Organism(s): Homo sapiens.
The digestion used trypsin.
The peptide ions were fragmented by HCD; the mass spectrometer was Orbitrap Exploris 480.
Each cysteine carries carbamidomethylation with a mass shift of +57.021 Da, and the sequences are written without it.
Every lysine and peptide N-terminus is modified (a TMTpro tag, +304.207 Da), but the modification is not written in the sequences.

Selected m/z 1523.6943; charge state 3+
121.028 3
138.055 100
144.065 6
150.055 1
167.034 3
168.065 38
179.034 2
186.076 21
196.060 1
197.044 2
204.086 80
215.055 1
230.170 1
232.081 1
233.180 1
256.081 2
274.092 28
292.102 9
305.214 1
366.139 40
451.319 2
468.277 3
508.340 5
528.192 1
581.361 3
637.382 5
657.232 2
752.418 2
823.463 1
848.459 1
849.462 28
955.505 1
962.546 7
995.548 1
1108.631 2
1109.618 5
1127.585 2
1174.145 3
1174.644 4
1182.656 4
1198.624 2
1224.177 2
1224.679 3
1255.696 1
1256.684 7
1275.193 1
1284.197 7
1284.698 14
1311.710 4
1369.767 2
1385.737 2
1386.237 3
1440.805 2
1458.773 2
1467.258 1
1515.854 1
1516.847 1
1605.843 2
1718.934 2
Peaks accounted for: 451.319 -> y1 +K, 508.340 -> y2 +G, 637.382 -> y3 +E, 849.462 -> y5 +PD, 962.546 -> y6 +L, 1109.618 -> y7 +F, 1256.684 -> y8 +F, 1369.767 -> y9 +I, 1440.805 -> y10 +A, 468.277 -> b1 +Y, 581.361 -> b2 +L, 752.418 -> b4 +GN, 823.463 -> b5 +A, 995.548 -> b7 +TA, 1108.631 -> b8 +I, 1255.696 -> b9 +F, 1515.854 -> b11 +FL, 1385.737 -> b10-NH3, 138.055 -> HexNAc fragment oxonium, 144.065 -> HexNAc fragment oxonium, 168.065 -> HexNAc-2H2O oxonium, 186.076 -> HexNAc-H2O oxonium, 204.086 -> HexNAc oxonium, 274.092 -> NeuAc-H2O oxonium, 292.102 -> NeuAc oxonium, 366.139 -> HexHexNAc oxonium, 528.192 -> Hex2HexNAc oxonium, 657.232 -> HexHexNAcNeuAc oxonium, 1182.656 -> Y0++, 1284.197 -> Y1++, 305.214 -> cleaved tag, 1284.698 -> Y1++ isotope, 1516.847 -> b11 isotope
ID: YLGN[Glycan:HexNAc4Hex5NeuAc2]ATAIFFLPDEGK
Assignment confidence: probable
Modifications: an N-glycan of composition HexNAc4Hex5NeuAc2 on N4
Precursor mass error: -3.0 ppm
Cleavages seen: 13 of 15
Neutral mass: 4568.061 Da